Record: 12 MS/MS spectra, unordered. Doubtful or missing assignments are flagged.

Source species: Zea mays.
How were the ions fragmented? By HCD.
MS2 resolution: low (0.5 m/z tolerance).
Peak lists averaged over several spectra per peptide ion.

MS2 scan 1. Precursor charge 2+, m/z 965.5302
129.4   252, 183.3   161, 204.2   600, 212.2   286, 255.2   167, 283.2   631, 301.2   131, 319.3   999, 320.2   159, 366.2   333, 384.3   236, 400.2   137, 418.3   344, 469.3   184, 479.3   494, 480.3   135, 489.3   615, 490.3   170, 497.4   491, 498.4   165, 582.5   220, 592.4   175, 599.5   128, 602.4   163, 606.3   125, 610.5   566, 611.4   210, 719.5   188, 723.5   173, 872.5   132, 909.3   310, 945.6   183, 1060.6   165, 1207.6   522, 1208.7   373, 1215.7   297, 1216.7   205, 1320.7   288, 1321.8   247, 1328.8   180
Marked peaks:
y2 +GK 204.2
y3 +N(deam) 319.3
y4 +V 418.3
y5 +A 489.3
y6 +I 602.4
y9 +TEL 945.6
y10 +D 1060.6
y11 +F 1207.6
y12 +I 1320.7
y18++ 909.3
b6 497.4
b7 +L 610.5
b8 +I 723.5
b12 1215.7
b13 +L 1328.8
y3-H2O 301.2
y4-H2O 400.2
b6-H2O 479.3
b7-H2O 592.4
a2 183.3
a6 469.3
a7 582.5
b6-H2O isotope 480.3
y5 isotope 490.3
b6 isotope 498.4
b7 isotope 611.4
y11 isotope 1208.7
b12 isotope 1216.7
y12 isotope 1321.8
Peptide candidates:
#1 IPGGATLIFDTELIAVN(deam)GK, confident
Mods: deamidation on N17
Theoretical neutral mass: 1929.0459 Da

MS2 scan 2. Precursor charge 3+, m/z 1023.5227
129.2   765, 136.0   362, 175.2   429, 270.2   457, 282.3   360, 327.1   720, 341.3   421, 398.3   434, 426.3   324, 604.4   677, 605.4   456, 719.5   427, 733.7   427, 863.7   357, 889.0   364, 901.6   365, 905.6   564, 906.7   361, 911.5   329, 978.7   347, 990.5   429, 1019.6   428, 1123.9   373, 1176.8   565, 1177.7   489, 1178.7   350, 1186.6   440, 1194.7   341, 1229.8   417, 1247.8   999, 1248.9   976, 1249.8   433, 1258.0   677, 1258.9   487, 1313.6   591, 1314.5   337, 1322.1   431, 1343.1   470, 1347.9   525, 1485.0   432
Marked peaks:
y1 +R 175.2
y5 604.4
y6 +D 719.5
y8 +SV 905.6
y11 +SAL 1176.8
y12 +A 1247.8
y16++ 863.7
y24++ 1258.0
y25++ +Q(deam) 1322.1
b4 327.1
b5 +V 426.3
b18++ 911.5
b20++ +AS 990.5
y2-H2O 270.2
y8 isotope 906.7
y11 isotope 1177.7
y12 isotope 1248.9
Peptide candidates:
#1 GPGDVQ(deam)GSFIAEAIIEHVASALSVDTNTIR, leaning
#2 GPGDVQGSFIAEAIIEHVASALSVDTN(deam)TIR, doubtful
Localization is not certain.

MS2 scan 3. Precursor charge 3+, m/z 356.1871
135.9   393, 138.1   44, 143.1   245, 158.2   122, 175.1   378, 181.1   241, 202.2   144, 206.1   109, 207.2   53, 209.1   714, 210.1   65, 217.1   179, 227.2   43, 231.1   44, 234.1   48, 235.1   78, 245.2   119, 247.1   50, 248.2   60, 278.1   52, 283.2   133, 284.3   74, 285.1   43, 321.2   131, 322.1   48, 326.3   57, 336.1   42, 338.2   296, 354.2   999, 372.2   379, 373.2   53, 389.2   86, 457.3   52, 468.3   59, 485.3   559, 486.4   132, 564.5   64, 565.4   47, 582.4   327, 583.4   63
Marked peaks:
y1 +R 175.1
y2 +Y 338.2
b2 +HA 209.1
b3 +Y 372.2
y1-NH3 158.2
y2-NH3 321.2
a2 181.1
y3 or b4 485.3
y4 or b5 582.4
imm Y 135.9
b3 isotope 373.2
Peptide candidates:
#1 HAYIPFYR, confident
Mods: none
Theoretical neutral mass: 1065.5396 Da

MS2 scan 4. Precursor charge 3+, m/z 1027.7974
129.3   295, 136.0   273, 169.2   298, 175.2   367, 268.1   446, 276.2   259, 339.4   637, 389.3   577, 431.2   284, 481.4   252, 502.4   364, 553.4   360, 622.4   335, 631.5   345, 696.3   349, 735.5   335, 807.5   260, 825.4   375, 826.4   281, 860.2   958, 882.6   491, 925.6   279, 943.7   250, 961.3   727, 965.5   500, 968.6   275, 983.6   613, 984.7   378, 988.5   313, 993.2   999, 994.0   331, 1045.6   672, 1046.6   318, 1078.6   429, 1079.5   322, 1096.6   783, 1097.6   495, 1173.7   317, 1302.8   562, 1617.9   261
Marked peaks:
y1 +R 175.2
y2 +T 276.2
y3 +L 389.3
y4 +I 502.4
y5 +E 631.5
y9 988.5
y10 +G 1045.6
b4 481.4
b6 +SQ 696.3
b7 +E 825.4
b9 +GT 983.6
b10 +L 1096.6
b7-H2O 807.5
b9 isotope 984.7
y10 isotope 1046.6
b10 isotope 1097.6
Peptide candidates:
#1 HDDISQEGTLPFGETM(ox)N(deam)M(ox)GGSNVEILTR, fairly confident
Mods: oxidation on M16, deamidation on N17 and oxidation on M18
Theoretical neutral mass: 3080.3703 Da

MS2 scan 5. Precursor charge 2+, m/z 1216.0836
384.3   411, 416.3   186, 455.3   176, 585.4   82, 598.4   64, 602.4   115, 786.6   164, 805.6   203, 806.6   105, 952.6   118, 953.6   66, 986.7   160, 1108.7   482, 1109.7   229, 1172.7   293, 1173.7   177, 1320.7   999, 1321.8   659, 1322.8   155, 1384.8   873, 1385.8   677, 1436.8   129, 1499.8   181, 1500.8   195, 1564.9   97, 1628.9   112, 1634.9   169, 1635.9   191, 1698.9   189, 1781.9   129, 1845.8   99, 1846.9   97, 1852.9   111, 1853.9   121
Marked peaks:
y3 +IQR 416.3
y6 +FEL 805.6
y7 +M(ox) 952.6
y9 +GY 1172.7
y11 +PD 1384.8
y12 +D 1499.8
y14 +AQ 1698.9
y15 +F 1845.8
b5-H2O 384.3
b9-H2O 786.6
y6 isotope 806.6
y7 isotope 953.6
y9 isotope 1173.7
y11 isotope 1385.8
y12 isotope 1500.8
y15 isotope 1846.9
Peptide candidates:
#1 GGSTVIAFAQDPDGYM(ox)FELIQR, fairly confident
Mods: oxidation on M16
Theoretical neutral mass: 2430.1526 Da

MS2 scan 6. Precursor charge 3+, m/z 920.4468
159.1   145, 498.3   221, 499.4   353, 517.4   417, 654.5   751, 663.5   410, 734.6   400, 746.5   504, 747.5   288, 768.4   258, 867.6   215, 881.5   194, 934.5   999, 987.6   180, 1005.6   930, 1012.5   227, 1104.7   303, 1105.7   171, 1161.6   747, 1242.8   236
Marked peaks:
y7 746.5
y9 +ST 934.5
y10 +A 1005.6
y11 +V 1104.7
y12 +G 1161.6
b6 734.6
b8 +YD 1012.5
b10 +ET 1242.8
y5-H2O 498.3
y5-NH3 499.4
y10-H2O 987.6
y7 isotope 747.5
y11 isotope 1105.7
Peptide candidates:
#1 KIDEFTYDETTAALGVASTTEPASNK, fairly confident
Mods: none
Theoretical neutral mass: 2758.3185 Da

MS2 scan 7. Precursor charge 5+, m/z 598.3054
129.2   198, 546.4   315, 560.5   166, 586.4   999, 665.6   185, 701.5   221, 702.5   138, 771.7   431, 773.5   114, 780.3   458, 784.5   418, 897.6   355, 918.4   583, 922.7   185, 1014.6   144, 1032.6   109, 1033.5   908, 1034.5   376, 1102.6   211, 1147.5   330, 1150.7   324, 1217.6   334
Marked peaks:
y6 586.4
y11 1150.7
y15++ 780.3
b12++ 665.6
y20-H2O++ 1014.6
Peptide candidates:
#1 IDMGC(cam)HIDGFIAVVAHTHVITNGPVTGR, tentative

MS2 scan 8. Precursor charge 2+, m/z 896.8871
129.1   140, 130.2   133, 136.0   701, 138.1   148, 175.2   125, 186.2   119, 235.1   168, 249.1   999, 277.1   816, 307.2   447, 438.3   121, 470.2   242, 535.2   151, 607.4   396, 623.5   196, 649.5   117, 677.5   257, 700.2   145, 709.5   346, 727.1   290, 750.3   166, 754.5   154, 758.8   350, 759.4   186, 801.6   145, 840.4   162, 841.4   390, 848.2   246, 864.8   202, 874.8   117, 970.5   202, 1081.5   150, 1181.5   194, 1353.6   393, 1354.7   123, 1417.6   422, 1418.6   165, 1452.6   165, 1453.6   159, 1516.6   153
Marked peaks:
y2 +C(cam)K 307.2
y3 +Y 470.2
y4 +H 607.4
y5 +F 754.5
y6 +S 841.4
y7 +E 970.5
y9++ +M(ox)Q 623.5
y11 +GD 1417.6
y11++ 709.5
y12 +V 1516.6
y12++ 758.8
y13++ +Y 840.4
b2 +IY 277.1
y1-H2O 129.1
y8-NH3 1081.5
a2 249.1
imm Y 136.0
y11 isotope 1418.6
Peptide candidates:
#1 IYVGDM(ox)QESFHYC(cam)K, confident
Mods: oxidation on M6 and carbamidomethylation on C13
Theoretical neutral mass: 1791.7596 Da

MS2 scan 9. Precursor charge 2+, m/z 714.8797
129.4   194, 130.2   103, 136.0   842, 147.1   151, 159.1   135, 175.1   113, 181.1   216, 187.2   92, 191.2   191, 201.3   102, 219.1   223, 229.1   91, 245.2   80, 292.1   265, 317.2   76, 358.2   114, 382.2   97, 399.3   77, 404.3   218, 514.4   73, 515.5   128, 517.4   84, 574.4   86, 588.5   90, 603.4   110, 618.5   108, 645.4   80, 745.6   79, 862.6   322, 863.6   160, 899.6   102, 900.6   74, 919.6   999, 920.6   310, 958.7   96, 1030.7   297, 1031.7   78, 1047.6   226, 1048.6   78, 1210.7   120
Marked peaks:
y1 +K 147.1
y3 +GI 317.2
y4 +S 404.3
y5 +L 517.4
y6 +T 618.5
y8 +PF 862.6
y9 +G 919.6
y10 +Q 1047.6
y11 +Y 1210.7
b2 +FA 219.1
b3 +Y 382.2
y10-NH3 1030.7
y10-H2O++ 515.5
b2-H2O 201.3
a2 191.2
imm Y 136.0
y8 isotope 863.6
y9 isotope 920.6
y10-NH3 isotope 1031.7
y10 isotope 1048.6
Peptide candidates:
#1 FAYQGPFTLSGIK, confident
Mods: none
Theoretical neutral mass: 1427.7449 Da

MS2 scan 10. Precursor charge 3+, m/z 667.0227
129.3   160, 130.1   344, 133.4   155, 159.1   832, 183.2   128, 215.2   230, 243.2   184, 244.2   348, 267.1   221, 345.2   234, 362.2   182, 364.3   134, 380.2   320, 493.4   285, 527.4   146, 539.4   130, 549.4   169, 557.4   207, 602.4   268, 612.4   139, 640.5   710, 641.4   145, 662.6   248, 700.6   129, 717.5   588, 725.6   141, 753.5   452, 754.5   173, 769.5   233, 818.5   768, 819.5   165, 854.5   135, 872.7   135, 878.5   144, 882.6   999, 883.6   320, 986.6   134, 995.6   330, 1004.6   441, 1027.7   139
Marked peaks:
y2 +PK 244.2
y3 +T 345.2
y6 +GSL 602.4
y7 +N(deam) 717.5
y8 +T 818.5
y9 +W 1004.6
b2 +HE 267.1
b3 +I 380.2
b4 +L 493.4
b5 +F 640.5
b6 +L 753.5
b7 +E 882.6
b8 +I 995.6
b15++ 878.5
y5-H2O 527.4
y9-H2O 986.6
b3-H2O 362.2
a5 612.4
a6 725.6
imm W 159.1
b5 isotope 641.4
b6 isotope 754.5
y8 isotope 819.5
b7 isotope 883.6
Peptide candidates:
#1 HEILFLEIWTN(deam)GSLTPK, confident
Mods: deamidation on N11
Theoretical neutral mass: 1998.0462 Da

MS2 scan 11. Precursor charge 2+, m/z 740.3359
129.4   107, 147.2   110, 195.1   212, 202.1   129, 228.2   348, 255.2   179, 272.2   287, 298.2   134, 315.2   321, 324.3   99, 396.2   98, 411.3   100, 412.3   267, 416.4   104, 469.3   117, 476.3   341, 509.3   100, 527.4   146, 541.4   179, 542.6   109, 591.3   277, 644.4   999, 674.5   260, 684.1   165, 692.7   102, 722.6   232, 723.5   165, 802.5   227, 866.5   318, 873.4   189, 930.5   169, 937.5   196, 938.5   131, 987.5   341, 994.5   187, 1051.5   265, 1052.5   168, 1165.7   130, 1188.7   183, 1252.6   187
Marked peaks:
y2 +PR 272.2
y4 +GM(ox) 476.3
y5 +D 591.3
y7 +QF 866.5
y8 +A 937.5
y9 +G 994.5
y10 +G 1051.5
y11 +N 1165.7
y12 +S 1252.6
y13++ +N 684.1
b2 +IN 228.2
b3 +S 315.2
y2-NH3 255.2
b3-NH3 298.2
b4-H2O 411.3
b4-NH3 412.3
b5-NH3 469.3
b10-NH3 987.5
y8 isotope 938.5
y10 isotope 1052.5
Peptide candidates:
#1 INSNGGAQFDGM(ox)PR, confident
Mods: oxidation on M12
Theoretical neutral mass: 1478.6572 Da

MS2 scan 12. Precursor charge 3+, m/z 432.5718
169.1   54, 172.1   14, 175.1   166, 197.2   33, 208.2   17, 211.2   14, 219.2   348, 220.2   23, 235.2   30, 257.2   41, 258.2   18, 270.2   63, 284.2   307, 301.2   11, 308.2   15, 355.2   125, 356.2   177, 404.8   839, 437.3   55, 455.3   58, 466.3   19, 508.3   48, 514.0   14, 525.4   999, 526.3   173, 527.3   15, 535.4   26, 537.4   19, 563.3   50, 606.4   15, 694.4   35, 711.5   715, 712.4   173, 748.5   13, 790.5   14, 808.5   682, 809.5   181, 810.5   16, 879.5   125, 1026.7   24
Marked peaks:
y1 +R 175.1
y5 525.4
y6 +W 711.5
y6++ 356.2
y7 +P 808.5
y7++ 404.8
y8 +A 879.5
y9 +F 1026.7
y10++ +V 563.3
b3 +GLV 270.2
y4-NH3 437.3
y5-NH3 508.3
y6-NH3 694.4
b6-H2O++ 284.2
y5 isotope 526.3
y6 isotope 712.4
y7 isotope 809.5
Peptide candidates:
#1 GLVFAPWAHAAR, confident
Mods: none
Theoretical neutral mass: 1294.6935 Da